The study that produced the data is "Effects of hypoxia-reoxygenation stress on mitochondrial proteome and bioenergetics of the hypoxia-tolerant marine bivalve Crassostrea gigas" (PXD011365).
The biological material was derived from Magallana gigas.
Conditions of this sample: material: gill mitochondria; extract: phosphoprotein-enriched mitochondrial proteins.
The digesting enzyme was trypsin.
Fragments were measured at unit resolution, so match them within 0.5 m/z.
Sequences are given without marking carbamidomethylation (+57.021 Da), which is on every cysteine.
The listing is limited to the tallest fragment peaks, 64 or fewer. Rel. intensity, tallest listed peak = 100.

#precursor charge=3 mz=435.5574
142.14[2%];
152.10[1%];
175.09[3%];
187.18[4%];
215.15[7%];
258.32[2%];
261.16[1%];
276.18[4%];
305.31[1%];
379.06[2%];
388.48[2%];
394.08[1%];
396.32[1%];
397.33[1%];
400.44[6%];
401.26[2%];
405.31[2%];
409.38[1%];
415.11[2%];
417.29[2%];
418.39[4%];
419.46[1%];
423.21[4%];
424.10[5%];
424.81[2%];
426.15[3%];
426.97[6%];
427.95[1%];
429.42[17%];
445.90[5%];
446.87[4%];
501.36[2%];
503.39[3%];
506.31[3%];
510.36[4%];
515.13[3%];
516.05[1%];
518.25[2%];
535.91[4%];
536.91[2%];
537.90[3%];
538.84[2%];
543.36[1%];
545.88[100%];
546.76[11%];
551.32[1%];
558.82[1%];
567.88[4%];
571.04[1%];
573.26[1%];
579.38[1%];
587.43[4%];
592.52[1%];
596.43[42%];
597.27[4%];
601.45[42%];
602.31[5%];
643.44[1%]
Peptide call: LTAEDKELEEK [99%]
Modifications: none | Formula: C55H93N13O23 | Monoisotopic mass: 1303.6507 Da | Matched intensity: 52% | Bonds covered: 5 of 10 | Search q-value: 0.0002 | Neutral mass: 1303.650 Da
Annotation: 545.88 [y9^2+] | 596.43 [y10^2+] | 429.42 [p-H2O^3+] | 215.15 [b2] | 445.90 [y7^2+] | 187.18 [a2] | 510.36 [y8^2+] | 276.18 [y2] | 415.11 [b4]